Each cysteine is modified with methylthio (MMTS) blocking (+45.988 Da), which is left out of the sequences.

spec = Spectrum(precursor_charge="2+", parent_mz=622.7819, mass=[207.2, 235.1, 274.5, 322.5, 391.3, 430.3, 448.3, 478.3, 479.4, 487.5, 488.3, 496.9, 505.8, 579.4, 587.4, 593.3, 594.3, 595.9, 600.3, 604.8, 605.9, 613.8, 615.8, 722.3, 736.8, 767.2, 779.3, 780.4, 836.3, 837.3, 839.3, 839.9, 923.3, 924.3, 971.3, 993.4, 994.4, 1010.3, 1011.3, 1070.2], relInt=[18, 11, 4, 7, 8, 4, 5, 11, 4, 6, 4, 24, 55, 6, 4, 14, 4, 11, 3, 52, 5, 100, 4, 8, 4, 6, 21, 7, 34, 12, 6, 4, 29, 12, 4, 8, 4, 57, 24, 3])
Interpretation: SFSSGGEDGFVR
Probability correct: 99%
Modifications: none
Chemical formula: C53H77N15O20
Calculated mass: 1243.5469 Da
Precursor error: +1.9 ppm
Explained intensity: 79%
From protein: Eukaryotic translation initiation factor 3 subunit I (BEMITA_LOCUS12709, A0A9P0AJI9)
Residues: 296-307
Organism: Bemisia tabaci
Order not shown by the fragments: G9-F10, V11-R12
Peak annotations:
613.8	precursor-H2O++
1010.3	y10
505.8	y10++
836.3	y8
923.3	y9
1011.3	y10 iso1
496.9	y10-H2O++
779.3	y7
207.2	a2
593.3	y5
837.3	y8 iso1
924.3	y9 iso1
478.3	y4
235.1	b2
993.4	y10-NH3
722.3	y6
780.4	y7 iso1
579.4	y11++
767.2	b8
448.3	b5-H2O
994.4	y10-NH3 iso1
594.3	y5 iso1
971.3	b10
479.4	y4 iso1

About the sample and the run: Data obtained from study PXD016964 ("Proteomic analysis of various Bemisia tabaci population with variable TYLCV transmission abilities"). Sample: Bemisia tabaci. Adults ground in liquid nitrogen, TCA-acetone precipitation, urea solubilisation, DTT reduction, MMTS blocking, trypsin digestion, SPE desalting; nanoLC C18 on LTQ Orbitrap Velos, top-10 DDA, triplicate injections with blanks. Sample details: material: whole adult insects; medium: cotton seedlings. Protease used: trypsin. MS/MS acquired on LTQ Orbitrap Velos. Expect fragment mass errors of up to 0.5 m/z.